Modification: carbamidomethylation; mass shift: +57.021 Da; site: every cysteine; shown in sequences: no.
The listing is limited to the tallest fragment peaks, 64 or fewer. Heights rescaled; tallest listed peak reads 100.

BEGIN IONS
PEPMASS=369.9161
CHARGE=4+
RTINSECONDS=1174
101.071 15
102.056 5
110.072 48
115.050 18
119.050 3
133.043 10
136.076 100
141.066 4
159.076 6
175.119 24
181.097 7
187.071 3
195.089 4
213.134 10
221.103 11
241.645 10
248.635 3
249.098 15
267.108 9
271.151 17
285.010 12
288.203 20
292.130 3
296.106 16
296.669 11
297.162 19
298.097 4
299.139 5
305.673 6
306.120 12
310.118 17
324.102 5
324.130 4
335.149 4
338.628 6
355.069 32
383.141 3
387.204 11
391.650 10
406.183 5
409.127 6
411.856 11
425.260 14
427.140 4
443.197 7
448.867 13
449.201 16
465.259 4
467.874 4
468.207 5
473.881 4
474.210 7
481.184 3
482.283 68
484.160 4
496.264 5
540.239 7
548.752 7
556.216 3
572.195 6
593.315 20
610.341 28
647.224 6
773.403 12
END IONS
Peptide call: GGEHCYYQGHIR (prob. 99%)
Elemental formula: C63H89N21O19S
Mass error: -0.8 ppm
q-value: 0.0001
Order not shown by the fragments: C5-Y6
Explained peaks:
175.119	y1+
288.203	y2+
425.260	y3+
213.134	y3++
482.283	y4+
241.645	y4++
610.341	y5+
305.673	y5++
773.403	y6+
387.204	y6++
548.752	y8++
411.856	y9+++
473.881	y11+++
115.050	b2+
465.259	y4-NH3+
593.315	y5-NH3+
297.162	y5-NH3++
540.239	y8-NH3++
159.076	int(GE-CO)
187.071	int(GE)
195.089	int(GH)
249.098	int(EH-H2O)
267.108	int(EH)
292.130	int(YQ)
296.106	int(CY-CO)
298.097	int(HC)
306.120	int(GEH-H2O)
324.102	int(CY)
324.130	int(GEH)
409.127	int(EHC-H2O)
427.140	int(EHC)
484.160	int(GEHC)
101.071	imm(Q)
102.056	imm(E)
110.072	imm(H)
133.043	imm(C(cam))
136.076	imm(Y)

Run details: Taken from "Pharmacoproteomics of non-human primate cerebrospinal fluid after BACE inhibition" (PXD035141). Origin (species): Macaca mulatta. Sample conditions: material: cerebrospinal fluid. Peptides were produced with trypsin as the protease. Precursors were fragmented using HCD; instrument: Q Exactive.